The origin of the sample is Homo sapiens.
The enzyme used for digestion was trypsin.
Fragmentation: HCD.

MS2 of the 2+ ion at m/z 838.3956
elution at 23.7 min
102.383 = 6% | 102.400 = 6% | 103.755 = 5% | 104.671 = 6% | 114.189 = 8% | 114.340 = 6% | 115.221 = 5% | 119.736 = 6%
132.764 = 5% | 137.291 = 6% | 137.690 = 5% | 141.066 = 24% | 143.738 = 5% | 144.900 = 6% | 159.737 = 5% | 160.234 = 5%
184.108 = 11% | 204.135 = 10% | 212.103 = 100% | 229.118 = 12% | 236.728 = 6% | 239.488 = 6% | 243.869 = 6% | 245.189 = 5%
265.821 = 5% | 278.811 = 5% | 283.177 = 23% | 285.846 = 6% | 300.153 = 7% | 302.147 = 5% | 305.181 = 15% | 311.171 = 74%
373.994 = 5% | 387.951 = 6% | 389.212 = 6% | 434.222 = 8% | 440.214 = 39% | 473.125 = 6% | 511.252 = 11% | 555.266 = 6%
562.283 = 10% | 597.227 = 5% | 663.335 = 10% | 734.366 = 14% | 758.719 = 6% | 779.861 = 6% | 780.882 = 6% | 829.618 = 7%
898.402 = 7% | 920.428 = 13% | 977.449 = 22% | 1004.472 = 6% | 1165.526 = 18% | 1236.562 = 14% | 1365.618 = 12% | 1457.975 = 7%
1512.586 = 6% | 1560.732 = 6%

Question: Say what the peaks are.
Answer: y(2) 204.135, y(3) 305.181, y(4) 434.222, y(5) 562.283, y(6) 663.335, y(7) 734.366, y(9) 920.428, y(10) 977.449, y(12) 1165.526, y(13) 1236.562, y(14) 1365.618, b(1) 141.066, b(2) 212.103, b(3) 311.171, b(4) 440.214, b(5) 511.252, a(2) 184.108, a(3) 283.177, VE internal 229.118, AVE internal 300.153

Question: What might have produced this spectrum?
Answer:
* (+43.01)-PAVEASTGGEATQETGK (confidence 99%)

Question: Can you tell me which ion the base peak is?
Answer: m/z: 212.103 | Ion: b(2) | Description: the first 2 residues (PA), charge 1+